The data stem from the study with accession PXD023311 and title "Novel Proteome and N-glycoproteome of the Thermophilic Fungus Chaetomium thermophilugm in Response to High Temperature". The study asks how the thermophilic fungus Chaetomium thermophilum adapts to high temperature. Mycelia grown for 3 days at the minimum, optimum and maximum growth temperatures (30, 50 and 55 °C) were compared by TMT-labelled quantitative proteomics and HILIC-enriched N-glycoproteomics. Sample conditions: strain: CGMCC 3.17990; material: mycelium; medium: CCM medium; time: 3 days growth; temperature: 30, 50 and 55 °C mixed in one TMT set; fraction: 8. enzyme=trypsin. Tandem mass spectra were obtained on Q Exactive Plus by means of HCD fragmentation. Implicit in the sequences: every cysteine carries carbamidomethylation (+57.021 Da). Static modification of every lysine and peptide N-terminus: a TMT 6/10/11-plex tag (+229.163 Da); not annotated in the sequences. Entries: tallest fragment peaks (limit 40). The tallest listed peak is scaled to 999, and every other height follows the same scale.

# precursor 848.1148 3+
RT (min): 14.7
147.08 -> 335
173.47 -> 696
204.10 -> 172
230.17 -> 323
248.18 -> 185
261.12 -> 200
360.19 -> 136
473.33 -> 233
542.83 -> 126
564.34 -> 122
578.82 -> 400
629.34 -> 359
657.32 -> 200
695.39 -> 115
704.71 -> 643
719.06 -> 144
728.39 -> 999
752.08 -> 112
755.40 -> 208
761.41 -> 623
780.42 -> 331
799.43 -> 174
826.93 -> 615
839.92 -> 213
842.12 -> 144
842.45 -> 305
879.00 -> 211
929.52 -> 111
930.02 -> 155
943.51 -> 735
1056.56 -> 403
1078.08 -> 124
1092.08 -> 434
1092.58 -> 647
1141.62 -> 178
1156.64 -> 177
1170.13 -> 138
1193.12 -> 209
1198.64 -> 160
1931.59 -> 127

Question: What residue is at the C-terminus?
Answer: Glutamine (Q)

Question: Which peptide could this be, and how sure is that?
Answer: AKYGYDENKEPEAVGGQ 99%

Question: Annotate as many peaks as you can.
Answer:
ion	m/z
y1	147.08
y2	204.10
cleaved tag	230.17
y3	261.12
y4	360.19
b6^2	578.82
y7	657.32
parent-H2O^3	842.12
parent-NH3^3	842.45
b9^2	879.00
b10^2	943.51
b12^2	1056.56
b13^2	1092.08
b13^2 13C	1092.58
b14^2	1141.62
b6	1156.64
b15^2	1170.13
b16^2	1198.64

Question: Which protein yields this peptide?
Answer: Putative fatty acid binding protein (CTHT_0038410, G0S8K5, Chaetomium thermophilum), residues 88 to 104.

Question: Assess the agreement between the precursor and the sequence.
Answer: The deviation from the calculated m/z of 848.1179 is -3.7 ppm.